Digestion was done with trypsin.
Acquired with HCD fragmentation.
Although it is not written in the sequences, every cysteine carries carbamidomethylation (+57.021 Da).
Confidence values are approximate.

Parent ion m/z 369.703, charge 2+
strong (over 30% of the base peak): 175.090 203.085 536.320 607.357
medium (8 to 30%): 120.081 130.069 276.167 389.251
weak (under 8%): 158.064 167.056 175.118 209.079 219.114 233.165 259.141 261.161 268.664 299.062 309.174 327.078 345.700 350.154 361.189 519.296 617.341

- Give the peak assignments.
  - y_1, 175.118
- y_2, 276.167
- y_3, 389.251
- y_4, 536.320
- y_4^2, 268.664
- y_5, 607.357
- b_2, 203.085
- b_3, 350.154
- y_2-NH3, 259.141
- y_4-NH3, 519.296
- a_2, 175.090
- precursor-NH3^2, 361.189
- internal AF, 219.114
- internal FL-CO, 233.165
- internal FL, 261.161
- Imm-F, 120.081

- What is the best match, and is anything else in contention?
  MAFLTR (confidence 99%)

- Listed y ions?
  y1, y2, y3, y4 and y5.